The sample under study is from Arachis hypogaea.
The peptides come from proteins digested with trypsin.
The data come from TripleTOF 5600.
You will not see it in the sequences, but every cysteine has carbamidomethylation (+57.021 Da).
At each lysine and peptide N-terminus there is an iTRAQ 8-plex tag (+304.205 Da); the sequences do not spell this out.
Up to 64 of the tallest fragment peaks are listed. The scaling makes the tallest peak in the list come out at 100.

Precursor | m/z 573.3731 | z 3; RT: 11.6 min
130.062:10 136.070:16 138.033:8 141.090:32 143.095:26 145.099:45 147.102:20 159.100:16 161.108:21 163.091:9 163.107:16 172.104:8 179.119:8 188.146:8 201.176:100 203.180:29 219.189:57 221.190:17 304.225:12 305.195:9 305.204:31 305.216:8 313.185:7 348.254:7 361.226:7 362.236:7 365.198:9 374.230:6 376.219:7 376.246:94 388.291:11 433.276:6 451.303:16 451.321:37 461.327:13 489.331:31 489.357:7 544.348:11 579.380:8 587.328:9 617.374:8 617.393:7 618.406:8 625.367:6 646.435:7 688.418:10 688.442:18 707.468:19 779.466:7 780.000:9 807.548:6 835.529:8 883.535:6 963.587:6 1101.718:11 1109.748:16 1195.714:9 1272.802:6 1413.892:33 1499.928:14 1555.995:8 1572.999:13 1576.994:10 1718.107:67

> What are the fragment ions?
y1 +K 451.32, y4 +AFK 1101.72, b1 +A 376.25, b2 +I 489.33, b3 +Q 617.39, b4 +A 688.42, a1 348.25, parent 1718.11

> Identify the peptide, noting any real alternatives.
{"AIQAFKK": "near certain, 98%"}

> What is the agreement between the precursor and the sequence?
The expected m/z is 573.3746, making the error -2.5 ppm.